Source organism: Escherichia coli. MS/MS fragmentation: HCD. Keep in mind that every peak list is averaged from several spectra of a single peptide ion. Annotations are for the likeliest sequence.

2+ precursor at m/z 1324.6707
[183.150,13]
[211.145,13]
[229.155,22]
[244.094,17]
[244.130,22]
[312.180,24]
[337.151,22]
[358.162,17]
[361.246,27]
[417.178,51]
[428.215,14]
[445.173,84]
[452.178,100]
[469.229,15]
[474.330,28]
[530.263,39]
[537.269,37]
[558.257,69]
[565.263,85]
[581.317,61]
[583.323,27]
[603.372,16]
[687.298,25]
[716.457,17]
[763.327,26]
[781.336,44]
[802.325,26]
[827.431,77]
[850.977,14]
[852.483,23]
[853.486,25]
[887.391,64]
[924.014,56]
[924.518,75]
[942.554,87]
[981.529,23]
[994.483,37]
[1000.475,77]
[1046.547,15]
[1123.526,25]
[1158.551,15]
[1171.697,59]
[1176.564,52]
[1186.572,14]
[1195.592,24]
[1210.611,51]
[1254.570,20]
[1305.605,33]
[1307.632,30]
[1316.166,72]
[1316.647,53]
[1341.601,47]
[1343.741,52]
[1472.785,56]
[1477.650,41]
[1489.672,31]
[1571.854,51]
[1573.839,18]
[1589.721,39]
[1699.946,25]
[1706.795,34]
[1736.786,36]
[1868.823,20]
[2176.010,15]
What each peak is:
y3 +TLK	361.246
y4 +L	474.330
y5 +E	603.372
y6 +L	716.457
y8 +PE	942.554
y10 +TK	1171.697
y12 +GD	1343.741
y13 +E	1472.785
y14 +V	1571.854
y15 +K	1699.946
y16++ +F	924.014
y17++ +D	981.529
b4	445.173
b5 +I	558.257
b6 +E	687.298
b7 +D	802.325
b10 +FKV	1176.564
b11 +E	1305.605
b13 +GD	1477.650
b15 +TK	1706.795
b10-H2O	1158.551
b14-NH3++	781.336
b21-NH3++	1186.572
a4	417.178
a5	530.263
precursor-NH3++	1316.166
internal IED	358.162
internal PELE	469.229
y16++ isotope	924.518
precursor-NH3++ isotope	1316.647
Ranking:
- E[Glu->pyro-Glu]EGFIEDFKVEGDTKPELELTLK: firm
Theoretical neutral mass: 2647.3269 Da
Matched intensity: 52%
Protein match: Small ribosomal subunit protein uS8 (rpsH, P0A7W7)